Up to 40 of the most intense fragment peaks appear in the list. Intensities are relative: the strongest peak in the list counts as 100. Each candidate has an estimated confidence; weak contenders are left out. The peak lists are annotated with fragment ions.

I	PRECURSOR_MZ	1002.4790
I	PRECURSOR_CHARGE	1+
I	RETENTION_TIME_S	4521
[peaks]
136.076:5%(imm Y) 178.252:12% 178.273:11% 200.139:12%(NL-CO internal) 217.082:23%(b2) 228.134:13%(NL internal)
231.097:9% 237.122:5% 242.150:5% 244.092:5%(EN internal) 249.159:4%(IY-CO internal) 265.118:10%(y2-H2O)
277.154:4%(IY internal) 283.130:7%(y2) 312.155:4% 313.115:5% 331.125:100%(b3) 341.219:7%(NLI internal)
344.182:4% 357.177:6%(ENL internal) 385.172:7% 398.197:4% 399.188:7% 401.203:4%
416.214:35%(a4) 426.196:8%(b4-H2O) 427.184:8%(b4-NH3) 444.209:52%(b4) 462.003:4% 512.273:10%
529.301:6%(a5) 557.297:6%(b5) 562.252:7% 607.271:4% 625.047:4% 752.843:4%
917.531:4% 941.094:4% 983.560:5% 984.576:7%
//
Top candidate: SENLIYTY, probability 98%
Chemical formula: C46H67N9O16
Calculated monoisotopic mass: 1001.4706 Da
Mass error: +1.1 ppm
Intensity explained: 71%
Cleavages seen: 5 of 7

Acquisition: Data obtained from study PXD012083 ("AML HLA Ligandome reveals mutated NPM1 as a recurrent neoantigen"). The origin of the sample is Homo sapiens. The sample: clinical group: acute myeloid leukemia; extract: HLA-bound peptides (immunoprecipitation). Peptides analyzed as is, no protease digest. The experiment used HCD for fragmentation.